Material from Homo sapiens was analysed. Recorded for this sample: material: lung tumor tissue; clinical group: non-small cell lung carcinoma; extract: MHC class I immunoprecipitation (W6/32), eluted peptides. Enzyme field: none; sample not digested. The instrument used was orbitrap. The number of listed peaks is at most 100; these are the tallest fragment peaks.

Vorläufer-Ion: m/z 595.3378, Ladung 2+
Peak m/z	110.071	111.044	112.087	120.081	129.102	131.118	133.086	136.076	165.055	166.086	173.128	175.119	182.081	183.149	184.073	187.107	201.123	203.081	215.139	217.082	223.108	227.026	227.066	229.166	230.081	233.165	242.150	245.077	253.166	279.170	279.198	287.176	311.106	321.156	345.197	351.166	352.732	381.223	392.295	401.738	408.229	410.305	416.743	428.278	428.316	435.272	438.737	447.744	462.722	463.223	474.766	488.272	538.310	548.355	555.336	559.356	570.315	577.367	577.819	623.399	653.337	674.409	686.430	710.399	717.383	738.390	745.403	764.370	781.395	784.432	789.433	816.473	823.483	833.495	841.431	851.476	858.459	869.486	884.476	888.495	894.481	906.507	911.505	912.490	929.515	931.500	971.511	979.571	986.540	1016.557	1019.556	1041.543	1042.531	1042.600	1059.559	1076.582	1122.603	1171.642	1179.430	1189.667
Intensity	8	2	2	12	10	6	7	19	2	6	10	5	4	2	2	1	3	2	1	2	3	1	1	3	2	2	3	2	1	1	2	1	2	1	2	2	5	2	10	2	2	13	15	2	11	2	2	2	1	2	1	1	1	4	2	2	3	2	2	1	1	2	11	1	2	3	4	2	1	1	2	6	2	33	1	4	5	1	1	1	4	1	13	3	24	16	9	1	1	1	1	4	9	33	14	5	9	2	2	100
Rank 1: IQDERLRIF
Certainty: 99%
Also possible: none found
Elemental formula: C53H88N16O15 | Intensity explained: 41% | Cleavages seen: 8 of 8 | Source protein: Nuclear pore complex protein Nup98-Nup96 (NUP98, P52948) | Location: 1391-1399 | Observed mass: 1188.661 Da | Residues whose order the peaks leave open: none
Fragment ions: 166.086 y1, 279.170 y2, 435.272 y3, 548.355 y4, 352.732 y5²⁺, 833.495 y6, 474.766 y7²⁺, 1076.582 y8, 242.150 b2, 911.505 b7, 816.473 y6-NH3, 931.500 y7-NH3, 1059.559 y8-NH3, 894.481 b7-NH3, 447.744 b7-NH3²⁺, 1189.667 parent, 555.336 int(ERLR), 112.087 imm(R-NH3), 120.081 imm(F)